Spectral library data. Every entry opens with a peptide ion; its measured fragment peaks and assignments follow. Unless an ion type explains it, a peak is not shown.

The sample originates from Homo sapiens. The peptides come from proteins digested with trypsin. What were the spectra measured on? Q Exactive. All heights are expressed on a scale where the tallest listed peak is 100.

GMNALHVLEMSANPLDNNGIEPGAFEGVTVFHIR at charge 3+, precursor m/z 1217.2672
288.203; 5% [y2]
326.171; 8% [PLD internal]
374.148; 4% [b4]
425.261; 8% [y3]
440.214; 5% [NPLD internal]
502.231; 4% [PGAFE internal]
554.253; 4% [PLDNN internal]
572.331; 13% [y4]
596.298; 4% [a6]
611.278; 5% [PLDNNG internal]
624.292; 11% [b6]
671.403; 5% [y5]
715.383; 27% [y13(2+)]
723.360; 19% [b7]
770.903; 5% [y14-H2O(2+)]
772.446; 15% [y6]
836.446; 12% [b8]
928.537; 21% [y8]
965.486; 15% [b9]
981.449; 4% [b19-NH3(2+)]
989.961; 5% [b19(2+)]
1057.578; 15% [y9]
1096.532; 13% [b10]
1141.577; 6% [y21(2+)]
1165.557; 4% [b11-H2O]
1183.564; 6% [b11]
1204.647; 18% [y10]
1236.586; 9% [b12-H2O]
1254.592; 6% [b12]
1275.684; 5% [y11]
1332.705; 9% [y12]
1340.646; 4% [a13]
1351.625; 4% [b13-NH3]
1368.639; 36% [b13]
1412.749; 3% [y13-NH3]
1429.758; 100% [y13]
1540.801; 7% [y14-H2O]
1558.803; 37% [y14]
1578.766; 6% [b15]
1671.869; 5% [y15]
1693.797; 8% [b16]
1728.906; 10% [y16]
1956.977; 4% [y18]
2072.031; 4% [y19]
2091.984; 4% [b20]
2221.059; 8% [b21]
Est. probability: 99%

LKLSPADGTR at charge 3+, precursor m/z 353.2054
74.061; 6% [imm(T)]
84.082; 32% [imm(K-NH3)]
86.097; 100% [imm(L/I)]
88.040; 11% [imm(D)]
112.087; 4% [imm(R-NH3)]
158.092; 4% [y1-NH3]
175.120; 49% [y1]
242.186; 4% [b2]
261.176; 4% [b5-H2O(2+)]
270.186; 5% [b5(2+)]
284.125; 4% [PAD internal]
308.657; 11% [y6(2+)]
315.176; 6% [y3-H2O]
333.189; 65% [y3]
343.172; 11% [y7-H2O(2+)]
430.206; 4% [y4-H2O]
442.302; 14% [b4]
448.215; 62% [y4]
501.240; 5% [y5-H2O]
519.253; 17% [y5]
Est. probability: 99%

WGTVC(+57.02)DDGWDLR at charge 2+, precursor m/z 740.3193
133.043; 38% [imm(C(cam))]
159.092; 90% [imm(W)]
175.119; 41% [y1]
244.109; 22% [b2]
288.203; 100% [y2]
327.143; 19% [b3-H2O]
345.156; 36% [b3]
646.330; 41% [y5]
761.355; 31% [y6]
876.385; 33% [y7]
1036.413; 89% [y8]
1135.485; 31% [y9]
1236.541; 13% [y10]
1293.553; 31% [y11]
Est. probability: 99%

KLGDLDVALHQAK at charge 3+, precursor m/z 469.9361
101.071; 12% [imm(Q)]
110.071; 28% [imm(H)]
129.102; 100% [y1-H2O]
130.086; 16% [y1-NH3]
147.112; 28% [y1]
200.140; 6% [y2-H2O]
201.123; 18% [y2-NH3]
218.150; 8% [y2]
242.139; 8% [y4(2+)]
286.139; 13% [LGD internal]
298.678; 11% [y5(2+)]
322.187; 6% [ALH internal]
328.197; 7% [y3-H2O]
329.181; 12% [y3-NH3]
346.207; 13% [y3]
379.209; 6% [LHQ internal]
414.232; 9% [b4]
450.245; 9% [ALHQ internal]
483.266; 32% [y4]
523.286; 19% [b10-NH3(2+)]
596.350; 39% [y5]
625.318; 10% [b6-NH3]
642.345; 35% [b6]
667.388; 31% [y6]
741.414; 10% [b7]
766.461; 7% [y7]
881.484; 10% [y8]
Est. probability: 99%

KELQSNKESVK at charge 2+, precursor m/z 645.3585
101.071; 11% [imm(Q)]
101.107; 8% [a1]
102.055; 19% [imm(E)]
129.102; 100% [y1-H2O]
130.086; 9% [y1-NH3]
147.113; 20% [y1]
240.134; 32% [b2-H2O]
258.145; 13% [b2]
353.218; 8% [b3-H2O]
371.228; 21% [b3]
704.392; 10% [y6]
1032.572; 20% [y9]
1161.608; 16% [y10]
Est. probability: 99%